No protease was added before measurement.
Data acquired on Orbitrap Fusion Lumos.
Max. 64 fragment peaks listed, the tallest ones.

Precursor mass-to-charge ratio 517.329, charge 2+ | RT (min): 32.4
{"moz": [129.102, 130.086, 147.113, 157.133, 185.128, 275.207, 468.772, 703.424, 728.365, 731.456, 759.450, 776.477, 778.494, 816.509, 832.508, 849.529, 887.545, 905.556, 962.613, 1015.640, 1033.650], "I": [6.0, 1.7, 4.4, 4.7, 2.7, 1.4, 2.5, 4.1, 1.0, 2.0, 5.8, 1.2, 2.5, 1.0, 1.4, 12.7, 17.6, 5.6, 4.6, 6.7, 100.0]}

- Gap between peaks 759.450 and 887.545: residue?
  Difference 128.095, in line with lysine (K) (residue mass 128.095).

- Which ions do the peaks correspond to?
  - y1 +K, 147.113
- y2 +K, 275.207
- y6, 778.494
- y7 +A, 849.529
- y8 +L, 962.613
- b2 +AL, 185.128
- b7, 759.450
- b8 +K, 887.545
- y1-H2O, 129.102
- y1-NH3, 130.086
- y7-NH3, 832.508
- a2, 157.133
- a7, 731.456
- precursor, 1033.650

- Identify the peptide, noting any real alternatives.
  * ALASRFLKK: 99%

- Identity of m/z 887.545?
  m/z 887.545: b8, the first 8 residues (ALASRFLK), charge 1+.

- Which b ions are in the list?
  b2, b7 and b8.

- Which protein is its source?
  Eukaryotic translation initiation factor 3 subunit C-like protein (EIF3CL, B5ME19), residues 251 to 259; number of other genes with the same peptide: 1.

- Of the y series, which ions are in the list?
  y1, y2, y6, y7 and y8.